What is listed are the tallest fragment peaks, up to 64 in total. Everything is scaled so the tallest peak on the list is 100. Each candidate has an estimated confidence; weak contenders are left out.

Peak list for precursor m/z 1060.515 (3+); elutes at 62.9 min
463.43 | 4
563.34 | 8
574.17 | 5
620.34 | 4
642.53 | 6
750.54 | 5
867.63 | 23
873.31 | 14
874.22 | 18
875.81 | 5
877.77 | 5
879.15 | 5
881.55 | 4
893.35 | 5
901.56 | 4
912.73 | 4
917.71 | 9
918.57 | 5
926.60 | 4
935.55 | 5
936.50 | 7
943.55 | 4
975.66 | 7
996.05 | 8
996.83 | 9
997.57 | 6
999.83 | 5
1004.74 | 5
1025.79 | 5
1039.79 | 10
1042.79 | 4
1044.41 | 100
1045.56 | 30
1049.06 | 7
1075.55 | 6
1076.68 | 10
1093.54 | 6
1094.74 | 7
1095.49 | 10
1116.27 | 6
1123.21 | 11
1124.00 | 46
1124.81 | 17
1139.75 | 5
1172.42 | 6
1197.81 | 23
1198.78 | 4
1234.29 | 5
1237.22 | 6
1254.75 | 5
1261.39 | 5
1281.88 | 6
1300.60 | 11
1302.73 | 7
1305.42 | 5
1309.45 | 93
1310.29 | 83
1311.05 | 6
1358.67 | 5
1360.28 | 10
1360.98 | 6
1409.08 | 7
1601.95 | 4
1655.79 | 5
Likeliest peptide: FDAQTPGAFGTPPAAAANAAAAAAAAGTDNHVQR - 0.90
Modifications: none; Formula: C136H207N43O46; Matched intensity: 40%; Backbone bonds with an ion: 9 of 33; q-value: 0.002; Neutral mass: 3178.523 Da; Order not fixed by the main ion series: F1-T5, P6-F9, P12-A14, A15-A19, G27-R34
Peak annotations: {"y23 2+": 1044.41, "y29 2+": 1309.45, "b28-H2O 2+": 1197.81, "y29 3+": 873.31, "y29-NH3 2+ or y29-H2O 2+": 1300.60, "y25 2+": 1123.21, "b5": 563.34, "y24 2+": 1094.74, "y9": 997.57, "b11-H2O": 1075.55, "b11": 1093.54, "b14": 1358.67, "b19 2+": 879.15, "y11": 1139.75, "b9": 935.55, "y8": 926.60}

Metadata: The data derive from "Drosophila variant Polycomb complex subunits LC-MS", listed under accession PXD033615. Material from Drosophila melanogaster was analysed. Formaldehyde-crosslinked nuclear extracts from 12-24 h embryos; tandem IgG and streptavidin affinity purification of tagged baits; on-bead trypsin digestion; C18 StageTip desalting; LC-MS/MS on Orbitrap Velos Pro, Elite or Exploris 480. The sample: material: embryo nuclear extract; time: 12 to 24 h embryos; treatment: bait Ez and jing (split-tag); genotype: split-tag transgenic line; method: split-tag affinity purification. Proteins were digested with trypsin. Fragmentation was carried out by CID. The fragment scans are low resolution (about ±0.5 m/z).